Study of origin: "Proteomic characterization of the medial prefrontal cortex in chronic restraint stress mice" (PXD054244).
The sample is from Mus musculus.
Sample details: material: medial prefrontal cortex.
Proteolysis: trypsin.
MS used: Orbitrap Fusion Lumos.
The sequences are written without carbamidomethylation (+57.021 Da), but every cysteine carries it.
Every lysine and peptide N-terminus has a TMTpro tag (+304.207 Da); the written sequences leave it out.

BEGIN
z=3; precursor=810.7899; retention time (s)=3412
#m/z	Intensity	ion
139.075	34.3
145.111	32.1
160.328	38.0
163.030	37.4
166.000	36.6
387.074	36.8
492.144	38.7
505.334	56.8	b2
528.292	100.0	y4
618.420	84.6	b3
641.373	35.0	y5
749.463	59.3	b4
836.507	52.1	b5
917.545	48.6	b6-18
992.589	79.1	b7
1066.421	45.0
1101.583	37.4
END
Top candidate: SLLMSVGPIQSLQMLPQQR (probable, 90%)
Modifications: only the fixed ones; Formula: C100[13C]7H185N27[15N]2O30S2; Theoretical neutral mass: 2429.3459 Da; Mass error: +0.8 ppm; Explained intensity: 61%; Source protein: RNA-binding protein 33 (Rbm33, Q9CXK9); Residues: 1177-1195; Species: Mus musculus; Residues whose order the peaks leave open: S1-L2, V6-G7, P8-M14, P16-R19